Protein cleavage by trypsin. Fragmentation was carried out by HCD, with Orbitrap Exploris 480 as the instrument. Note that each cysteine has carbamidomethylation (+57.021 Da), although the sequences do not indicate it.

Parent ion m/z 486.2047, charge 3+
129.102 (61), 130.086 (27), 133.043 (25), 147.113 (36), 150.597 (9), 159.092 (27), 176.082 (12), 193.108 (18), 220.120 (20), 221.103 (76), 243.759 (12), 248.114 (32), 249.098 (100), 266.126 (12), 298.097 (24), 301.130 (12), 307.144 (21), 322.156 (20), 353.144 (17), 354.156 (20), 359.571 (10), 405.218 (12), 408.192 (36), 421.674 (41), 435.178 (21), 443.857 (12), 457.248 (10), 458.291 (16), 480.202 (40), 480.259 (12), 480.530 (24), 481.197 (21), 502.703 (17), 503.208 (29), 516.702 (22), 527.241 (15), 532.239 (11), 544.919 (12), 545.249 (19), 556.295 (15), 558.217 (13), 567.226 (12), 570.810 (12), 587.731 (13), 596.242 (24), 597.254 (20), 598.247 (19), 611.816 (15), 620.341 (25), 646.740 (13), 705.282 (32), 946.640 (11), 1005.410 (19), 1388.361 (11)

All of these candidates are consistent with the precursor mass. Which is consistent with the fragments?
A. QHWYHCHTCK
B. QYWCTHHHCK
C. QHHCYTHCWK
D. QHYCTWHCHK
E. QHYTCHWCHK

Final answer: A, QHWYHCHTCK. Matched b and y ions stand at 11 for A, 2 for B, 3 for C, 3 for D and 3 for E.

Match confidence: 99%
What each peak is:
129.10	y1-H2O
130.09	y1-NH3
133.04	imm C(cam)
147.11	y1
159.09	imm W
248.11	b2-H2O
249.10	b2-NH3
266.13	b2
298.10	HC internal
301.13	YH internal
307.14	y2
353.14	y5^2
408.19	y3
421.67	y6^2
435.18	b3-NH3
480.20	parent-H2O^3
480.53	parent-NH3^3
503.21	y7^2
516.70	b7-NH3^2
527.24	y4-H2O
545.25	y4
567.23	b8-NH3^2
587.73	y8-NH3^2
596.24	y8^2
597.25	b4-H2O
598.25	b4-NH3
646.74	b9-H2O^2
705.28	y5
1005.41	y7